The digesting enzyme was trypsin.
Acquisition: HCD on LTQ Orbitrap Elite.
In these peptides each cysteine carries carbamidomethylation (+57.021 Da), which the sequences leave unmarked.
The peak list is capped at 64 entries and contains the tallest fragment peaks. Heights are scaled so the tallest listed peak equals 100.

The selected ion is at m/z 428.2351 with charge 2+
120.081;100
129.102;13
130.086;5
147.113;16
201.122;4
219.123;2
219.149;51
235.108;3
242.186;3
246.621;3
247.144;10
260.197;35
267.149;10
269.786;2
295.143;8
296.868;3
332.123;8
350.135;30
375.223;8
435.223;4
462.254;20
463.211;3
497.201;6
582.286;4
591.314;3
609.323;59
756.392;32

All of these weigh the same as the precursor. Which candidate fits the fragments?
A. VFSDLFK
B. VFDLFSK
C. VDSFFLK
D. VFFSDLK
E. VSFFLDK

D - VFFSDLK. b and y ions matched in the spectrum: 4 for A, 4 for B, 3 for C, 7 for D and 3 for E.

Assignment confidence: 99%
Annotated peaks: imm. F at 120.081 | y1-H2O at 129.102 | y1-NH3 at 130.086 | y1 at 147.113 | a2 at 219.149 | FS internal at 235.108 | y2-H2O at 242.186 | b2 at 247.144 | y2 at 260.197 | FF-CO internal at 267.149 | FF internal at 295.143 | FSD-H2O internal at 332.123 | FSD internal at 350.135 | y3 at 375.223 | y4 at 462.254 | FFSD internal at 497.201 | y5-H2O at 591.314 | y5 at 609.323 | y6 at 756.392